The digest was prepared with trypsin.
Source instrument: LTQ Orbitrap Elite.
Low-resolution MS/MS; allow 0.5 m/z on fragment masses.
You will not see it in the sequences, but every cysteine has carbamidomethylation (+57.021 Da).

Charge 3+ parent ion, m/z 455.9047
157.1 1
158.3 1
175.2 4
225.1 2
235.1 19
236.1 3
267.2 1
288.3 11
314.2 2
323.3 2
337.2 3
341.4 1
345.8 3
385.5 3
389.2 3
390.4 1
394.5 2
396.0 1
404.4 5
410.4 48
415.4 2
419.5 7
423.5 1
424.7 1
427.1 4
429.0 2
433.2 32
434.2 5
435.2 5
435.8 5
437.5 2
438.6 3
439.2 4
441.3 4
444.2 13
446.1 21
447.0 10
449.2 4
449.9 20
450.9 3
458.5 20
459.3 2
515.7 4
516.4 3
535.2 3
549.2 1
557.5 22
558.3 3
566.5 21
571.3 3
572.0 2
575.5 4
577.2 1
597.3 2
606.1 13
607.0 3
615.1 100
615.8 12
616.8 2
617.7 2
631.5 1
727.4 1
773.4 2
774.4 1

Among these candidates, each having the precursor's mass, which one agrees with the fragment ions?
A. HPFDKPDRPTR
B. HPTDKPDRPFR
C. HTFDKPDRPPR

B
The matched b and y ions number 6 for A, 13 for B and 3 for C.

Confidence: 0.99
Matched peaks: 175.2 [y1], 235.1 [b2], 288.3 [y4^2], 345.8 [y5^2], 394.5 [y6^2], 410.4 [y10^3], 419.5 [y3], 433.2 [b4-H2O], 434.2 [b4-H2O 13C], 458.5 [y7^2], 557.5 [y4-H2O or y9-H2O^2], 566.5 [y9^2], 575.5 [y4], 606.1 [y10-H2O^2], 615.1 [y10^2]